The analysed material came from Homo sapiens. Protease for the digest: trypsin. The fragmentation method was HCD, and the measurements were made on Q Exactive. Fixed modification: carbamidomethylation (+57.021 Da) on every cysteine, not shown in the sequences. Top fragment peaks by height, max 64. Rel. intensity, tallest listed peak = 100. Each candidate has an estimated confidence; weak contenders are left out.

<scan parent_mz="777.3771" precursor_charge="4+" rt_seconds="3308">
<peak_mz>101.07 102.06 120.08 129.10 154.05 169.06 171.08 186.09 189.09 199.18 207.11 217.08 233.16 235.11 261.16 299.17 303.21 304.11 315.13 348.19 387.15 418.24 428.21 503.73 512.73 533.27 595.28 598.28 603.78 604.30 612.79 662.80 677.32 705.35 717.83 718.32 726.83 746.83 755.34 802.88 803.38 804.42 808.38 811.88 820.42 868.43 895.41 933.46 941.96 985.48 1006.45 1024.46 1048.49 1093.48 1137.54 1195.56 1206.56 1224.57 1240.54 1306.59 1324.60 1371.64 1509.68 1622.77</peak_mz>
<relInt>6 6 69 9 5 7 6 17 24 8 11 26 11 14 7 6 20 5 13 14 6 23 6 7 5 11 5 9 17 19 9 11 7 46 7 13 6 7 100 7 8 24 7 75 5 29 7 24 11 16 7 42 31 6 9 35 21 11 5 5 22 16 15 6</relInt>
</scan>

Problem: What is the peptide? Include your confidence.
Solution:
#1 SESTFKNTEISFILGQEFDEVTADDRK (0.99)

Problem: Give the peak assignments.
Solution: 101.07 is Q immonium; 102.06 is E immonium; 120.08 is F immonium; 129.10 is y1-H2O; 186.09 is internal-GQ; 189.09 is a2; 207.11 is internal-SF-CO; 217.08 is b2; 233.16 is internal-FI-CO; 235.11 is internal-SF; 261.16 is internal-FI; 299.17 is internal-LGQ; 303.21 is y2; 304.11 is b3; 315.13 is internal-GQE; 348.19 is internal-ISF; 387.15 is b4-H2O; 418.24 is y3; 428.21 is internal-LGQE; 503.73 is b9-H2O^2; 512.73 is b9^2; 533.27 is y4; 598.28 is y10^2; 603.78 is b11-H2O^2; 604.30 is y5; 612.79 is b11^2; 662.80 is y11^2; 677.32 is b12-H2O^2; 705.35 is y6; 717.83 is y12-H2O^2; 718.32 is y12-NH3^2; 726.83 is y12^2; 746.83 is y13-NH3^2; 755.34 is y13^2; 802.88 is y14-H2O^2; 803.38 is y14-NH3^2; 804.42 is y7; 811.88 is y14^2; 868.43 is y15^2; 895.41 is b8; 933.46 is y8; 941.96 is y16^2; 985.48 is y17^2; 1006.45 is b9-H2O; 1024.46 is b9; 1048.49 is y9; 1137.54 is b10; 1195.56 is y10; 1206.56 is b11-H2O; 1224.57 is b11; 1306.59 is y11-H2O; 1324.60 is y11; 1371.64 is b12; 1509.68 is y13; 1622.77 is y14

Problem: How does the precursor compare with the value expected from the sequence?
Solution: Theoretical m/z 777.3767; mass error +0.5 ppm.

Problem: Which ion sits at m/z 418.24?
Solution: Peak at m/z 418.24, assigned y3: the last 3 residues (DRK), charge 1+.

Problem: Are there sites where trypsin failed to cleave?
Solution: missed=2; after K6 and R26.

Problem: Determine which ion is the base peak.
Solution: At m/z 755.34: y13^2, corresponding to the last 13 residues (GQEFDEVTADDRK), charge 2+.